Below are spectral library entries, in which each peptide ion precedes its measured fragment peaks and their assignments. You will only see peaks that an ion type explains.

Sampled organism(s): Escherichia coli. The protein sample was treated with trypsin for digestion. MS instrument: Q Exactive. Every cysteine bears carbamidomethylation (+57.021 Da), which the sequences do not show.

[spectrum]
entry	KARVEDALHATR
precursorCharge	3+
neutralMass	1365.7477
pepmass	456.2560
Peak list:
102.056: 29 Imm-E
110.072: 999 Imm-H
175.119: 249 y1
209.103: 45 internal HA
242.635: 45 y4++
276.167: 89 y2
347.203: 448 y3
484.264: 394 y4
597.345: 46 y5
699.375: 130 b6
770.411: 103 b7
855.499: 133 a8
883.496: 100 b8
Assignment confidence: 0.99

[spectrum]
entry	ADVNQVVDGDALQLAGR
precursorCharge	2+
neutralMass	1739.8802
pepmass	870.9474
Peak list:
159.077: 32 a2
175.119: 116 y1
186.123: 18 internal VN-CO
187.071: 74 b2
200.138: 24 internal QV-CO
214.118: 121 internal VN
228.133: 25 internal QV
232.141: 191 y2
243.109: 306 internal NQ
258.144: 24 a3
286.140: 126 b3
303.177: 183 y3
329.145: 16 internal DVN
342.176: 230 internal VNQ
383.159: 55 b4-NH3
400.182: 110 b4
416.262: 178 y4
441.245: 33 internal VNQV
510.235: 17 b5-H2O
511.213: 118 b5-NH3
527.290: 24 y5-NH3
528.240: 199 b5
544.321: 125 y5
599.315: 23 a6
610.281: 127 b6-NH3
627.308: 149 b6
657.406: 56 y6
728.440: 248 y7
843.468: 63 y8
900.489: 408 y9
1015.515: 562 y10
1096.568: 22 y11-H2O
1114.584: 999 y11
1213.655: 435 y12
1324.678: 71 y13-NH3
1341.713: 72 y13
1455.757: 19 y14
Assignment confidence: 0.99

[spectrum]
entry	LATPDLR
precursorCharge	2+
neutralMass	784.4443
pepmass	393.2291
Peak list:
70.066: 66 Imm-P
74.061: 142 Imm-T
86.097: 999 Imm-L/I
157.133: 248 a2
158.092: 14 y1-NH3
173.092: 21 internal AT
175.119: 84 y1
185.128: 235 b2
213.087: 14 internal PD
286.174: 13 b3
288.203: 348 y2
403.230: 22 y3
500.282: 122 y4
601.329: 72 y5
672.367: 40 y6
Assignment confidence: 0.99